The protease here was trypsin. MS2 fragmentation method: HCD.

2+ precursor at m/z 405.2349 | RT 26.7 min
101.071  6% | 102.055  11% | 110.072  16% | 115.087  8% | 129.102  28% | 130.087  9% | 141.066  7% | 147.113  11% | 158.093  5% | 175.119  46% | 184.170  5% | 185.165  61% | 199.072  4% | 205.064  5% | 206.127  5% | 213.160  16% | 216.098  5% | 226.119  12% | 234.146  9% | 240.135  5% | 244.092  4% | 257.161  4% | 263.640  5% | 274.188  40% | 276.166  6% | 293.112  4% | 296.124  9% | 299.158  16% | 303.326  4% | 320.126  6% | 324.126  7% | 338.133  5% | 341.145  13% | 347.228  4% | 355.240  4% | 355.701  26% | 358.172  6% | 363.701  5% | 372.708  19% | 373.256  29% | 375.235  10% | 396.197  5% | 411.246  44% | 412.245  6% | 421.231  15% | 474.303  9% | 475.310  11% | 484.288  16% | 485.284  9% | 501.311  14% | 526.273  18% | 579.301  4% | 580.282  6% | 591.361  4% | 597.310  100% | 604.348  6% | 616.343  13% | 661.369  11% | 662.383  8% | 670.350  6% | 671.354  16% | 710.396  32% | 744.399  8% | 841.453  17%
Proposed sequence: VLADHVR (confidence 70%); or VIADHVR (confidence 25%)
I/L variants: identical fragment masses.
Measured neutral mass: 808.455 Da
Annotation under the best match: imm. H 110.072, y1-NH3 158.093, y1 175.119, a2 185.165, b2 213.160, y2-NH3 257.161, y4++ 263.640, y2 274.188, y5++ 299.158, y6++ 355.701, y3 411.246, y4 526.273, y5-H2O 579.301, y5-NH3 580.282, y5 597.310, y6 710.396